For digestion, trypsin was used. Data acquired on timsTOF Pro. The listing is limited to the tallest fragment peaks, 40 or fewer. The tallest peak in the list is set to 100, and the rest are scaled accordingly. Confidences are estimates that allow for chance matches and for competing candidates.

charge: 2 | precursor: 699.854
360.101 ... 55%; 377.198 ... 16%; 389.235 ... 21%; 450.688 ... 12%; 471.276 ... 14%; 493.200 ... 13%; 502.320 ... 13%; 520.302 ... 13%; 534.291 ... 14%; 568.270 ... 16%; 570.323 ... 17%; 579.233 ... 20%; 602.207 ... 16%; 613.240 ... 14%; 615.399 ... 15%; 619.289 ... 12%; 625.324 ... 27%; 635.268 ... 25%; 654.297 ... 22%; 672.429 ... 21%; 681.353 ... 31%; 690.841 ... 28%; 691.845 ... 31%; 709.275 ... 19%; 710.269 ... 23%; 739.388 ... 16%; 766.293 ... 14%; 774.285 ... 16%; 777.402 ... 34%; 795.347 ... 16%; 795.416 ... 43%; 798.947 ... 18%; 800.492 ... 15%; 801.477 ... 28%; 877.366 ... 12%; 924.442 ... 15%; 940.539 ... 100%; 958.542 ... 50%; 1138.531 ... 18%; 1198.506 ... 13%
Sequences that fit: {"EDDVGT(-18.01)GAGLLEIK": "medium, 80%"}
Peaks accounted for:
360.101 → b3
389.235 → y3
502.320 → y4
520.302 → y11++
615.399 → y5
672.429 → y6
690.841 → precursor-H2O++
709.275 → b8-H2O
766.293 → b9-H2O
800.492 → y8
940.539 → y10